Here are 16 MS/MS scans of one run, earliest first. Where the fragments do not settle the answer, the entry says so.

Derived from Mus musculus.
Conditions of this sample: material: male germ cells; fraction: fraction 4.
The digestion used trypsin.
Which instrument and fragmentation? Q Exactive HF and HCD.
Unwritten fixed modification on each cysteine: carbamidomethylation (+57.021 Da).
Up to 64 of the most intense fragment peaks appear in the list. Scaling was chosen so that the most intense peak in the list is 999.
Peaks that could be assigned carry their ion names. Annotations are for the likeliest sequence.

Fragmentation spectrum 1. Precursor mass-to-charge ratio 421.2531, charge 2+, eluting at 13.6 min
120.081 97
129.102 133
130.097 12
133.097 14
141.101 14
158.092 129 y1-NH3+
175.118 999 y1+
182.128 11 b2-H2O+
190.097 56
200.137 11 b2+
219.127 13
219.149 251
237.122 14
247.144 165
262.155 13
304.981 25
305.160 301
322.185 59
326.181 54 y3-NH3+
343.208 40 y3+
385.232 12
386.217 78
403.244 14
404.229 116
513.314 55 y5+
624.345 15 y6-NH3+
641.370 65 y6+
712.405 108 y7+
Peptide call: KAQGIPAR selected as M+1 (90%)
PTMs: none
Chemical formula: C36H65N13O10
From protein: Craniofacial development protein 1 (Cfdp1, O88271)
Order taken from the database: G4-I5, P6-A7

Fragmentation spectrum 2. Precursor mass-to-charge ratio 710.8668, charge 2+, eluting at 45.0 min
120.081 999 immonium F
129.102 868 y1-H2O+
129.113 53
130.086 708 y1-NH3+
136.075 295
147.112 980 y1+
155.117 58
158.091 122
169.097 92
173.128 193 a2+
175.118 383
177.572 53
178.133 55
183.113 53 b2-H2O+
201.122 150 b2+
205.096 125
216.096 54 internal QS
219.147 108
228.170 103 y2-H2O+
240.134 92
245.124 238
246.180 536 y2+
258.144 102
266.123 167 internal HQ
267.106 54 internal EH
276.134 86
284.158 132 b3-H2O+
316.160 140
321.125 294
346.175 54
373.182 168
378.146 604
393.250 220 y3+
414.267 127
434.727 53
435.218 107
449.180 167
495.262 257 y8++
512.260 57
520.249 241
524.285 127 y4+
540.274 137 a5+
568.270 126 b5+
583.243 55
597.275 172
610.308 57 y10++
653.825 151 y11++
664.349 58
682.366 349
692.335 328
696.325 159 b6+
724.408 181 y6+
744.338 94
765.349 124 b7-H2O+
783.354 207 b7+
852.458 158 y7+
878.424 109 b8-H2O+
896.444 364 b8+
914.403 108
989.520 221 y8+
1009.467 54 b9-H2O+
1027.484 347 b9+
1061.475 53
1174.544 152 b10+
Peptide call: ISTEHQSLMFVK selected as M+1 (99%)
PTMs: none
Chemical formula: C63H102N16O19S
From protein: HORMA domain-containing protein 1 (Hormad1, Q9D5T7)
Order taken from the database: T3-E4

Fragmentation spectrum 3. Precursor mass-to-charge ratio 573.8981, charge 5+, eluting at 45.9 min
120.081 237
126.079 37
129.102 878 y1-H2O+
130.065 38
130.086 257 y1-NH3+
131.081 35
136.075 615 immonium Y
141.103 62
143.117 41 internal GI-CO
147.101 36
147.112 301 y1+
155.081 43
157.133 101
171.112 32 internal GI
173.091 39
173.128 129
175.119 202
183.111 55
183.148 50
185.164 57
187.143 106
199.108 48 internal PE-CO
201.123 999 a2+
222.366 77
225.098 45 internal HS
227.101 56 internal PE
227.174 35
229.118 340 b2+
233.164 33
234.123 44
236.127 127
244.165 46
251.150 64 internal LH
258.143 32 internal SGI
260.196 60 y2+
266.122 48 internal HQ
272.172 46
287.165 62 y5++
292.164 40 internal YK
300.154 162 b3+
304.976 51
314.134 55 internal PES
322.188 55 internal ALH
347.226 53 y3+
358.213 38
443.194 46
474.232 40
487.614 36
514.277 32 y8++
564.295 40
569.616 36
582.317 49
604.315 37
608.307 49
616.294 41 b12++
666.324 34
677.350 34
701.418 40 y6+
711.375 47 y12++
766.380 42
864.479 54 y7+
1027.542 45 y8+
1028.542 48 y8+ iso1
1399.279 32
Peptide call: DLALHQTGHNSGVIHSGIYYKPESLK selected as M+1 (90%)
PTMs: none
Chemical formula: C128H198N36O39
From protein: L-2-hydroxyglutarate dehydrogenase, mitochondrial (L2hgdh, Q91YP0)
Order taken from the database: D1-L2, L4-G12, V13-I14, H15-I18, P22-E23

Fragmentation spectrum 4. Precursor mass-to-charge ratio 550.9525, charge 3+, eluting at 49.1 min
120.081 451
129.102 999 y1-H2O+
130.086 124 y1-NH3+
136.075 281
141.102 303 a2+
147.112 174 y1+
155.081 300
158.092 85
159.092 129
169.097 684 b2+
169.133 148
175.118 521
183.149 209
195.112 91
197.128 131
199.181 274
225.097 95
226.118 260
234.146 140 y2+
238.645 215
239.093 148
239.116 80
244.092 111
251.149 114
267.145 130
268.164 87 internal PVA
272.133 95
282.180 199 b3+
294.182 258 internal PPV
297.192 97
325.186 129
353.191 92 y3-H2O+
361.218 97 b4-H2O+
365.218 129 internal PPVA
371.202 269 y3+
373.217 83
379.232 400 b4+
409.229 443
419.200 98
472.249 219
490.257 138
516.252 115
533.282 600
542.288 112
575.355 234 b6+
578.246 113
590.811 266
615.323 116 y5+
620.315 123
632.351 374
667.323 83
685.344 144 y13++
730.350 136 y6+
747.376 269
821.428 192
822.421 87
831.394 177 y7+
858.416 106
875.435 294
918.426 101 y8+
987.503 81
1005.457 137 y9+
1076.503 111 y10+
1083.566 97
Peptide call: PAIPPVASSTDMLHSK (99%)
PTMs: none
Chemical formula: C72H119N19O23S
From protein: Cytoskeleton-associated protein 5 (Ckap5, A2AGT5)
Order taken from the database: P1-A2, P5-V6, M12-L13

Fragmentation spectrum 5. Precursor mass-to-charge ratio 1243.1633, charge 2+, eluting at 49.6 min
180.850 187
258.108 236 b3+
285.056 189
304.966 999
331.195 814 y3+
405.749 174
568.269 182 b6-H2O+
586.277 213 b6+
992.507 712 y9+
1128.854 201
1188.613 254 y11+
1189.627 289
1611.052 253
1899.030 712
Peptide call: AEGVTQPVSLANKPVPTQSTFPSK selected as M+2 (45%) or AEGVTQPVSLAN[+0.9840]KPVPTQSTFPSK selected as M+1 (15%) or anything else (40%)

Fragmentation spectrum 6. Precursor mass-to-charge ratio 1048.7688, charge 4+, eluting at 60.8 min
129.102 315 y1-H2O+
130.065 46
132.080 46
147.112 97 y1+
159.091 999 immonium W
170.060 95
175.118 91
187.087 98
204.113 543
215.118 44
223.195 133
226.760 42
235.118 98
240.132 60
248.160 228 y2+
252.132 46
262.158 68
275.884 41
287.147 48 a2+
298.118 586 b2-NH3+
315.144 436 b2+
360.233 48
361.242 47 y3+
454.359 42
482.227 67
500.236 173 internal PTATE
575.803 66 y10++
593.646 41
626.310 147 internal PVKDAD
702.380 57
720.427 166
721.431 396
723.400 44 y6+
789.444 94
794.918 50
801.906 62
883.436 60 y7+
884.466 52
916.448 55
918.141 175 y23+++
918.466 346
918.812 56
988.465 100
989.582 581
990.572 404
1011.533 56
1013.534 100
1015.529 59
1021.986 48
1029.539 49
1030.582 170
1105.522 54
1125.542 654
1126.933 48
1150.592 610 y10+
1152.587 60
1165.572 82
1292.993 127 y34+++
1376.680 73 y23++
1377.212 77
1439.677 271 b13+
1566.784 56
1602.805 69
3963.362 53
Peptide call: WQPTATEPVKDADPHFHHFLLSQTEKPAVCYQAITK selected as M+1 (60%) or anything else (40%)

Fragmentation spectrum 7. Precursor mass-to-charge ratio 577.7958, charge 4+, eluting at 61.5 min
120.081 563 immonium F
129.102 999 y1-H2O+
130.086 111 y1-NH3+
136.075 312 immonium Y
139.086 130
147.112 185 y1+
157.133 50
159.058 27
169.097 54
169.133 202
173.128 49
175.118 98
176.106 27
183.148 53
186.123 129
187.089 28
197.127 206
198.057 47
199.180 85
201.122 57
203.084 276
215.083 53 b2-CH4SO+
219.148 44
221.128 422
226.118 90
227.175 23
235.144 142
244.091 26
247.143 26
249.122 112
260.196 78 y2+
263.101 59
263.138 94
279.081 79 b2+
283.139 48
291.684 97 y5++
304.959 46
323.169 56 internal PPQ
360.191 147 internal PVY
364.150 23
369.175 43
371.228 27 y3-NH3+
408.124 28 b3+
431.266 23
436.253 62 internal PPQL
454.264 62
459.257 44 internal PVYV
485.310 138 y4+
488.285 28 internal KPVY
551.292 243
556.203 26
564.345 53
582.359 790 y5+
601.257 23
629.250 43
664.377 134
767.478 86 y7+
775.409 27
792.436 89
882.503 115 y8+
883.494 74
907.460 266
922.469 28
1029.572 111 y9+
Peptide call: M[+15.9949]MEN[+0.9840]GIKPVYVFDGKPPQLK (90%)
PTMs: oxidation on M1 and deamidation on N4
Chemical formula: C105H166N24O30S2
From protein: Flap endonuclease 1 (Fen1, Q8C5X6)
Order taken from the database: M1-M2, N4-V11, G14-K15, P17-Q18

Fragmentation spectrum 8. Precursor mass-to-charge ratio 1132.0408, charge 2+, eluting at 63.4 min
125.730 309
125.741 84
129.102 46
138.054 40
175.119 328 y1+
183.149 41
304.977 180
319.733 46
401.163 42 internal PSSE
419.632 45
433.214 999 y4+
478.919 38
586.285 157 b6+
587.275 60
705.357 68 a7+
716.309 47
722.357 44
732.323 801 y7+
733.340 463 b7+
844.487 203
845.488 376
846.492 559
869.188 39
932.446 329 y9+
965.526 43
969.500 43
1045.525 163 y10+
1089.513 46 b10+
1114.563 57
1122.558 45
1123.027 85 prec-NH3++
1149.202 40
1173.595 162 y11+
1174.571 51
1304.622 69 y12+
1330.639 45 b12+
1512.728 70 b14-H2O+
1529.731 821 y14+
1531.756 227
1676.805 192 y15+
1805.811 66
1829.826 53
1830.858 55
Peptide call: KGPSSEFPQMQLSLPSDGSNR selected as M+1 (90%)
PTMs: none
Chemical formula: C95H152N28O34S
From protein: DNA replication ATP-dependent helicase/nuclease DNA2 (Dna2, Q6ZQJ5)
Order taken from the database: K1-E6, P8-Q9, S13-L14, P15-D17, G18-N20

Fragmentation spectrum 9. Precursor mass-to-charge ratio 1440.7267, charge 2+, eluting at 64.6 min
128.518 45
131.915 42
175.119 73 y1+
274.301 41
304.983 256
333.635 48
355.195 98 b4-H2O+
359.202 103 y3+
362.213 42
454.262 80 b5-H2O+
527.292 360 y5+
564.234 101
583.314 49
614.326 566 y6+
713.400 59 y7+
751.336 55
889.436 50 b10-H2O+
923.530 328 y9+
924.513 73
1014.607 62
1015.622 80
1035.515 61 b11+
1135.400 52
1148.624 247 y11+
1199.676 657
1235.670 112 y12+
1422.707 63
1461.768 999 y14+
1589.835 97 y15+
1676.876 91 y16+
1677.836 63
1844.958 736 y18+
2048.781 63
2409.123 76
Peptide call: GLTTVFSGSGQPASQPESPQPLVSPAPSR selected as M+1 (90%)
PTMs: none
Chemical formula: C125H199N35O43
Order taken from the database: G1-Q11, P12-A13, P16-E17, P19-Q20, P21-L22, P25-A26, P27-S28

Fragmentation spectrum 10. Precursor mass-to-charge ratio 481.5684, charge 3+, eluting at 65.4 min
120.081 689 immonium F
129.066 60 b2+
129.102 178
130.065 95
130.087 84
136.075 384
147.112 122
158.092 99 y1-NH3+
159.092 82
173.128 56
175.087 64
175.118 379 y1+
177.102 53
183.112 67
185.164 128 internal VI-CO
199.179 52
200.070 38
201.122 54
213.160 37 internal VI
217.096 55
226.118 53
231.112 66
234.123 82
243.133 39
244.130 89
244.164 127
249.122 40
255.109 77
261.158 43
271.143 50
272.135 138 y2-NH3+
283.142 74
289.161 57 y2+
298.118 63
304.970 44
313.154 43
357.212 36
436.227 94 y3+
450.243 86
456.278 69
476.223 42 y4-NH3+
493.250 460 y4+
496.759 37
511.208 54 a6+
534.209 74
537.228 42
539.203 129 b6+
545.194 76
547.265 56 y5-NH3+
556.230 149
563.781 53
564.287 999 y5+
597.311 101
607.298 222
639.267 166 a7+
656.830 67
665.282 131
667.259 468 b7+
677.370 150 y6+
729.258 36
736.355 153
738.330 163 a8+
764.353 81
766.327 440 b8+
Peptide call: GAVSAEQVIAGFNR with an aluminium ion in place of three protons (+23.958 Da); the site is not settled (90%)
From protein: Prefoldin subunit 2 (Pfdn2, O70591)

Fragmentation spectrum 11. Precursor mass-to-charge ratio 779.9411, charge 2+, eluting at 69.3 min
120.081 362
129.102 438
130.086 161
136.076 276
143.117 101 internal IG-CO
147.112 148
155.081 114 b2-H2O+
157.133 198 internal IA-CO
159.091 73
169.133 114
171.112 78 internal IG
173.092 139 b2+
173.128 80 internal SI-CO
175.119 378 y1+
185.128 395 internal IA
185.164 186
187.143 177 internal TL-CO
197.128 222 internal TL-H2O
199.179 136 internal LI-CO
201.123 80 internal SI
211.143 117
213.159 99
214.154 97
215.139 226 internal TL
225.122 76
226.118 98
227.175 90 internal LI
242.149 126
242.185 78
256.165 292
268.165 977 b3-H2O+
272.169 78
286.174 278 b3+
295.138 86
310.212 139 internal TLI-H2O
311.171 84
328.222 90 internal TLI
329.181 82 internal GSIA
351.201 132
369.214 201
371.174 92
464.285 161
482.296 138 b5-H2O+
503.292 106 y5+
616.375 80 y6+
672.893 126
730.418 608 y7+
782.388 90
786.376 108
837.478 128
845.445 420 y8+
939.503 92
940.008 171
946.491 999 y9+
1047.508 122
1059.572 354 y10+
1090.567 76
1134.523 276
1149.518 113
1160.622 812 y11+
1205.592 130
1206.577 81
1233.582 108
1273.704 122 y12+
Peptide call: ATLITITN[+0.9840]NIGSIAR (98%)
PTMs: deamidation on N8
Chemical formula: C67H119N19O23
From protein: Pantothenate kinase 2, mitochondrial (Pank2, Q7M753)
Order taken from the database: A1-T2, G11-A14

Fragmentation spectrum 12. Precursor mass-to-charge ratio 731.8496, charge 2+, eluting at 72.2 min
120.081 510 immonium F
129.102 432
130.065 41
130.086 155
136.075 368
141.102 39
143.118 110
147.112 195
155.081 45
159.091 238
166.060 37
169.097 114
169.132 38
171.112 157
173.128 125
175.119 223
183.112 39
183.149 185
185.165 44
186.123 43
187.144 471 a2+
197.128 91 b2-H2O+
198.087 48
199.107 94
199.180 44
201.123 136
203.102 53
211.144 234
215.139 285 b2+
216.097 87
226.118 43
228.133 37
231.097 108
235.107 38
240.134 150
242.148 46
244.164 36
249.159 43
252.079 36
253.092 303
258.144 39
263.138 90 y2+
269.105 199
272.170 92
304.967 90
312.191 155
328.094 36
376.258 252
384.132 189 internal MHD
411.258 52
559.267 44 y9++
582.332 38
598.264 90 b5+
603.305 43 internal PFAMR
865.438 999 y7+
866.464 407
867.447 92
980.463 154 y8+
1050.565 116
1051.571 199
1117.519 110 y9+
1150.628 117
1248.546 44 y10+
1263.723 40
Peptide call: TIMHDPFAMRPF (70%) or anything else (30%)

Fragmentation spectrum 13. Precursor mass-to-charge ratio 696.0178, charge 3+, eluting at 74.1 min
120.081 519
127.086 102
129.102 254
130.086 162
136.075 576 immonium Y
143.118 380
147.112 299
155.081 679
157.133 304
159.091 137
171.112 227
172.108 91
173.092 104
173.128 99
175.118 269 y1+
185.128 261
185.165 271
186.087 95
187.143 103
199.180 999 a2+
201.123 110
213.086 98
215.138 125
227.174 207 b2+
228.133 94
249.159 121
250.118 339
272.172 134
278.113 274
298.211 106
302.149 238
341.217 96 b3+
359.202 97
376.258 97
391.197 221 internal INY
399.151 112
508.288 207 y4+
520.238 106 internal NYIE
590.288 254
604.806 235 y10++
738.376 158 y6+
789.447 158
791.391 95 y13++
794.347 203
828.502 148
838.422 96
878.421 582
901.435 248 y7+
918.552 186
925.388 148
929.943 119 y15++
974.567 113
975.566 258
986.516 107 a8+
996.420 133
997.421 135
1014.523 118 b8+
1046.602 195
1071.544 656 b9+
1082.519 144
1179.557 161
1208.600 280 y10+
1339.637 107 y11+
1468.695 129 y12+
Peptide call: LINYIEMHGLYTEGIYR selected as M+1 (99%)
PTMs: none
Chemical formula: C96H145N23O27S
From protein: Unconventional myosin-IXa (Myo9a, Q8C170)
Order taken from the database: T12-E13, G14-Y16

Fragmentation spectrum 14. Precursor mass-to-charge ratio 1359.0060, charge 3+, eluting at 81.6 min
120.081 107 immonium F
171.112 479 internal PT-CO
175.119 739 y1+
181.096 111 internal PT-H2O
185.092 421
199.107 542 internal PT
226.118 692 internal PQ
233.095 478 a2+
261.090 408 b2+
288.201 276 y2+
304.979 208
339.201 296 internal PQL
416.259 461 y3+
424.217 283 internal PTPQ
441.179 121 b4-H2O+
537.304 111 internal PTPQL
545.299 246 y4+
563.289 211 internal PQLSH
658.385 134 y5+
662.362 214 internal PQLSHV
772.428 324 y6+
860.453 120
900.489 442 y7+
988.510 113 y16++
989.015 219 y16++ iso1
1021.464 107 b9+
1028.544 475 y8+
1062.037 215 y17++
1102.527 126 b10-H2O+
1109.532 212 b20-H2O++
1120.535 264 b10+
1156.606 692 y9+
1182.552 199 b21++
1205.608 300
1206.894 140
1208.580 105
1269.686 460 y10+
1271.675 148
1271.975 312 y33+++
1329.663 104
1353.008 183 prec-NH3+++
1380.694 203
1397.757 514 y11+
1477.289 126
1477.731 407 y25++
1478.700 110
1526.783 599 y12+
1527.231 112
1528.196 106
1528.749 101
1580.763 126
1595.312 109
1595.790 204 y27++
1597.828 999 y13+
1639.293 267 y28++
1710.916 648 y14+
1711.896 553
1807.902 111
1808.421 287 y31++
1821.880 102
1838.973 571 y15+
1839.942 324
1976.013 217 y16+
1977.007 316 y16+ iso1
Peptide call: EMPTPQLSHVSESVNN[+0.9840]SIFHQIAEQLQQQNLEQLR selected as M+1 (40%) or EMPTPQLSHVSESVN[+0.9840]NSIFHQIAEQLQQQNLEQLR selected as M+1 (40%) or EMPTPQLSHVSESVNNSIFHQ[+0.9840]IAEQLQQQNLEQLR selected as M+1 (5%)
From protein: SR-related and CTD-associated factor 8 (Scaf8, Q6DID3)

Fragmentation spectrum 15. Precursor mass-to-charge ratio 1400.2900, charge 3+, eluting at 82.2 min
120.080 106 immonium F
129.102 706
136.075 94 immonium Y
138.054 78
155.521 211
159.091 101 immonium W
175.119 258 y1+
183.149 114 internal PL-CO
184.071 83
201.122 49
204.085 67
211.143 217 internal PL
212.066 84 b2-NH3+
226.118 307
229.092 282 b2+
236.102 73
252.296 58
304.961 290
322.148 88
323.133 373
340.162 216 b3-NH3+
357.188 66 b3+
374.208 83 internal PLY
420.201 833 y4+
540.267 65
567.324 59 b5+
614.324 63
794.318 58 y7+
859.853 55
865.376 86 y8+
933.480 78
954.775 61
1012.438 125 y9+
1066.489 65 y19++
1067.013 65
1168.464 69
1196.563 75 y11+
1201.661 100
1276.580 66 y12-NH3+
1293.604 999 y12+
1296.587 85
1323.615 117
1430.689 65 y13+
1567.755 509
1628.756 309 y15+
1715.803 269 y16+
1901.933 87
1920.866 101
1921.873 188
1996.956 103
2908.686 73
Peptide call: NNKPLYSFEDNSDYVYDVMWSPTHPALFACVDGMGR selected as M+3 (90%)
PTMs: only the fixed ones
Chemical formula: C187H267N47O58S3
From protein: Cytoplasmic dynein 1 intermediate chain 2 (Dync1i2, O88487)
Order taken from the database: P4-L5, Y6-D17, V18-W20, P22-T23, A26-L27, C30-D32, G33-G35

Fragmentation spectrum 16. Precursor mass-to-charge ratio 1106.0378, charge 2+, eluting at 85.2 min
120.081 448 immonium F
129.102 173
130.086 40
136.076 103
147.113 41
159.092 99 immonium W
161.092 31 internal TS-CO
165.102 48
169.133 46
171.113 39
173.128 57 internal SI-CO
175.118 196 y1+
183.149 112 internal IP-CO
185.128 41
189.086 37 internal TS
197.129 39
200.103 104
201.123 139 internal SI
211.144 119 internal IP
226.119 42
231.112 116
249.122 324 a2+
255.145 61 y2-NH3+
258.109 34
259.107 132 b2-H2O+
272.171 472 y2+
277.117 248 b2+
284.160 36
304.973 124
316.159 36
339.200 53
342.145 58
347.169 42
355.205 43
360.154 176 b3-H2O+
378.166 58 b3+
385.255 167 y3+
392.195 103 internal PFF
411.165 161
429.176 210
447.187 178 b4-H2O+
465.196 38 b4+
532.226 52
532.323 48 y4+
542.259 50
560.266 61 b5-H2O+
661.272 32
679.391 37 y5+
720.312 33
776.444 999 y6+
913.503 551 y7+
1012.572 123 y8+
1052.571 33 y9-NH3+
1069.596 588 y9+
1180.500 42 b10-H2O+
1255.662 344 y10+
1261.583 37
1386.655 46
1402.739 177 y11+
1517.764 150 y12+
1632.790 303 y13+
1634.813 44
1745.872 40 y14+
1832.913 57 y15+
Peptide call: EFTSIDDFWGVHPFFIPR selected as M+1 (99%)
PTMs: none
Chemical formula: C108H144N24O27
From protein: Midasin (Mdn1, A2ANY6)
Order taken from the database: E1-F2